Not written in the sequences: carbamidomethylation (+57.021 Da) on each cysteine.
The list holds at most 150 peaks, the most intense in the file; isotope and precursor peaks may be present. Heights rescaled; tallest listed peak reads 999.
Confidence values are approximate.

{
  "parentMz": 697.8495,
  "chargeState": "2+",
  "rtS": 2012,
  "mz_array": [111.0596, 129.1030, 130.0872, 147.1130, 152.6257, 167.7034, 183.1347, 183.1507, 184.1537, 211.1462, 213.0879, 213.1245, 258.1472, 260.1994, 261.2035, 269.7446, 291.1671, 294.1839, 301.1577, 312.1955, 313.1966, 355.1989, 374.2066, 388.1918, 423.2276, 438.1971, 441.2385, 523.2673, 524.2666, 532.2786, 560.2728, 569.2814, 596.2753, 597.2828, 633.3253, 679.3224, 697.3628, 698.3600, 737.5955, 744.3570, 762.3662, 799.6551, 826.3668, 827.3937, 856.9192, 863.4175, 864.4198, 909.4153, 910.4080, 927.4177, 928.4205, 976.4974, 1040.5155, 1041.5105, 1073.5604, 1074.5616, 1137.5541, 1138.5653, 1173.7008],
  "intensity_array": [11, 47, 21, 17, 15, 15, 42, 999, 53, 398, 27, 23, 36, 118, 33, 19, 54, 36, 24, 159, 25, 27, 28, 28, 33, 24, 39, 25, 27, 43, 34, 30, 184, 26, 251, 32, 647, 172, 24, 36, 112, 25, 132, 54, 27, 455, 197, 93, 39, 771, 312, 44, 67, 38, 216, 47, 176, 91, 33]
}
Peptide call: SGIPITETGTM(ox)GSK
Match confidence: 99%
Chemical formula: C57H99N15O23S; Calculated mass: 1393.6759 Da; Matched intensity: 55%; Bonds covered: 7 of 13; From protein: Inosine-5'-monophosphate dehydrogenase 1 (IMPDH1, P20839); Location: 140-153; Protein's organism: Homo sapiens
Ions assigned: 147.1130 = y1, 291.1671 = y3, 596.2753 = y6, 826.3668 = y8, 927.4177 = y9, 1137.5541 = y11, 569.2814 = y11^2, 258.1472 = b3, 355.1989 = b4, 129.1030 = y1-H2O, 130.0872 = y1-NH3, 374.2066 = y4-CH4SO, 532.2786 = y6-CH4SO, 633.3253 = y7-CH4SO, 679.3224 = y7-H2O, 762.3662 = y8-CH4SO, 863.4175 = y9-CH4SO, 909.4153 = y9-H2O, 976.4974 = y10-CH4SO, 1073.5604 = y11-CH4SO, 560.2728 = y11-H2O^2, 294.1839 = internal-PIT-H2O, 312.1955 = internal-PIT, 441.2385 = internal-PITE, 313.1966 = internal-PIT M+1, 597.2828 = y6 M+1, 864.4198 = y9-CH4SO M+1, 928.4205 = y9 M+1, 1074.5616 = y11-CH4SO M+1, 1138.5653 = y11 M+1

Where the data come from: The sample was sourced from Homo sapiens. Precursors were fragmented using HCD.